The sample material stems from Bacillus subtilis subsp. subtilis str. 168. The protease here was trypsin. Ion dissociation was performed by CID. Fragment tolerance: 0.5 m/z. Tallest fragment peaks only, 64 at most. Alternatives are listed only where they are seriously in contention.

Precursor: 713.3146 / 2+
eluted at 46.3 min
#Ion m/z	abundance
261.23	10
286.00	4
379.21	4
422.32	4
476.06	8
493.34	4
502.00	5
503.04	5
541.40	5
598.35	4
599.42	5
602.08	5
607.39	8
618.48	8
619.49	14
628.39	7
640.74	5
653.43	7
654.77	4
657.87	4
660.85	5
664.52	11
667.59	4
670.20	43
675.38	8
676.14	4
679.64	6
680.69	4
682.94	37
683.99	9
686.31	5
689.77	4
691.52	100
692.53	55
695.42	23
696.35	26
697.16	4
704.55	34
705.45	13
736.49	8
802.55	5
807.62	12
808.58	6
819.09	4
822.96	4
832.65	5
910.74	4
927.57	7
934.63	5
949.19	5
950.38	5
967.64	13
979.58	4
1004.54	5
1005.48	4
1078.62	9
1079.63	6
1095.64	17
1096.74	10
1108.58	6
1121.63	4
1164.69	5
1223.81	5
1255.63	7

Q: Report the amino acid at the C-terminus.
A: Lysine [K].

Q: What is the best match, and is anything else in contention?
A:
1. [Carbamidomethyl]-LC[Carbamidomethyl]QC[Carbamidomethyl]AENAFQK, probability 0.85
2. other, probability 0.15

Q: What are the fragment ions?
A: 422.32 y3, 493.34 y4, 607.39 y5, 619.49 b4, 628.39 y10^2+, 704.55 precursor-18^2+, 736.49 y6, 802.55 b6-17, 807.62 y7, 808.58 y7 iso1, 967.64 y8, 1004.54 b8, 1005.48 b8 iso1, 1078.62 y9-17, 1079.63 y9-17 iso1, 1095.64 y9, 1096.74 y9 iso1, 1255.63 y10

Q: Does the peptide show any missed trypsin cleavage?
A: No, none.